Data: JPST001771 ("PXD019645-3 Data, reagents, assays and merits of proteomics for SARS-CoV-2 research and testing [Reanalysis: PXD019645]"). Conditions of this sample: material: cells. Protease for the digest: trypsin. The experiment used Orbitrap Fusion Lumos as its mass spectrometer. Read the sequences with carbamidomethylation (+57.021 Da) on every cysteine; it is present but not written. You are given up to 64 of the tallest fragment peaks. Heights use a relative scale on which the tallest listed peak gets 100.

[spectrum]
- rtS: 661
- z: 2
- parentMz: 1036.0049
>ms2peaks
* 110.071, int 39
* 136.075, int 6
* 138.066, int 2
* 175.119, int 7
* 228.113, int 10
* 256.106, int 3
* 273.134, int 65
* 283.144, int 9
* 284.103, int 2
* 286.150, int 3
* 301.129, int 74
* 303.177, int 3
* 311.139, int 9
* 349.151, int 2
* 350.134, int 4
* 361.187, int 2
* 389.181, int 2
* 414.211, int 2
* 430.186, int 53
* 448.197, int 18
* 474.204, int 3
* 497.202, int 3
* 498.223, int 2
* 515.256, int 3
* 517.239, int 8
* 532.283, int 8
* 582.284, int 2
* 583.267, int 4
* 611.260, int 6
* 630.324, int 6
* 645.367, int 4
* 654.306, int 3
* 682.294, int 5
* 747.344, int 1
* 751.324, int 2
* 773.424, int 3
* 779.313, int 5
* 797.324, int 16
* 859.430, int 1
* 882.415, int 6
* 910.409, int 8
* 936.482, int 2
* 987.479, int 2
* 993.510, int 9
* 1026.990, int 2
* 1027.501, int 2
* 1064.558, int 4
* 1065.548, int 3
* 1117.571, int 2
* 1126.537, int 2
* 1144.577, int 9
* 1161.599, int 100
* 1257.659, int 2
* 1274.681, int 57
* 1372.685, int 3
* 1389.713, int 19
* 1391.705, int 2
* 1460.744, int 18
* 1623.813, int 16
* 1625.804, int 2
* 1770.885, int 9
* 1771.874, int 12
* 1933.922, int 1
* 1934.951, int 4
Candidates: {"HYFYADLPAGYQITQQR": "99%"}
Modifications: none
Chemical formula: C96H135N25O27
Matched intensity: 92%
Neutral mass: 2069.995 Da
Peak labels:
110.071 → immonium H
136.075 → immonium Y
175.119 → y1
273.134 → a2
283.144 → int. YF-CO
286.150 → y2-NH3
301.129 → b2
303.177 → y2
311.139 → int. YF
349.151 → int. GYQ
350.134 → int. YAD
389.181 → int. PAGY
414.211 → y3-NH3
430.186 → b3-H2O
448.197 → b3
474.204 → int. YFY
497.202 → int. FYAD
515.256 → y4-NH3
517.239 → int. PAGYQ
532.283 → y4
583.267 → a4
611.260 → b4
630.324 → int. PAGYQI
645.367 → y5
654.306 → a5
682.294 → b5
773.424 → y6
779.313 → b6-H2O
797.324 → b6
882.415 → a7
910.409 → b7
936.482 → y7
993.510 → y8
1026.990 → prec-H2O²⁺
1144.577 → y10-NH3
1161.599 → y10
1257.659 → y11-NH3
1274.681 → y11
1372.685 → y12-NH3
1389.713 → y12
1460.744 → y13
1623.813 → y14
1770.885 → y15
1771.874 → y15+i